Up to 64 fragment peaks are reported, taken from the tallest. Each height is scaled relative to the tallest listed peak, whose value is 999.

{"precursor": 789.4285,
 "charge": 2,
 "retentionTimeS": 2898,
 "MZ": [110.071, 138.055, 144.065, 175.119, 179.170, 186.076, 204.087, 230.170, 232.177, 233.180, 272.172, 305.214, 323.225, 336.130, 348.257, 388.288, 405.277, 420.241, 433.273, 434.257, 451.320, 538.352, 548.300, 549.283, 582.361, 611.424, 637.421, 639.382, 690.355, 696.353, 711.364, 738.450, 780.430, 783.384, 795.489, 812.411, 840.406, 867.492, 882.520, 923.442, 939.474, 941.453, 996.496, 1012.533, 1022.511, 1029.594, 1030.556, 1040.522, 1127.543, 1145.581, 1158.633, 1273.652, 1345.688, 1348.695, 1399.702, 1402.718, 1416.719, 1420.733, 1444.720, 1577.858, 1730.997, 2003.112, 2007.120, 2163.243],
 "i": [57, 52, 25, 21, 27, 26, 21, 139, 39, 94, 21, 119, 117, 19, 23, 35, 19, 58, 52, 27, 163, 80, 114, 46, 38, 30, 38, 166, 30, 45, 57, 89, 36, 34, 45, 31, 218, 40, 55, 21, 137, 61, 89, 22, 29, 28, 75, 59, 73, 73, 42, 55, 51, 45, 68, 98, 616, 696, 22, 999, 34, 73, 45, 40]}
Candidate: [TMTpro]-QDYEVGMK[TMTpro]
Conf.: high
Chemical formula: C57[13C]14H114N12[15N]4O21S
Calculated mass: 1576.8416 Da
Precursor mass error: +0.5 ppm
Matched intensity: 44%
Bond coverage: 7 of 7
Order not shown by the fragments: none
Matched peaks:
tag ion: 305.214
a1: 405.277
b1: 433.273
y1: 451.320
b2: 548.300
y2: 582.361
y3: 639.382
b3: 711.364
y4: 738.450
parent-H2O^2: 780.430
a4: 812.411
b4: 840.406
y5: 867.492
b5: 939.474
b6: 996.496
y6: 1030.556
b7: 1127.543
y7: 1145.581
parent: 1577.858
Likely interfering peptide: [TMTpro]-DEFSGTVSK[TMTpro]/2 at m/z 789.44, with y2 538.352, b2 549.283, y3 637.421, b3 696.353, b4 783.384, y5 795.489, y6 882.520, b6 941.453, y7 1029.594, b7 1040.522, y8 1158.633

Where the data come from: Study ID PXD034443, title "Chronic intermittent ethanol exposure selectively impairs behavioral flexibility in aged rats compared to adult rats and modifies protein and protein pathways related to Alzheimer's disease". The sample derives from Rattus norvegicus. Protease used: trypsin. Instrument: Q Exactive HF.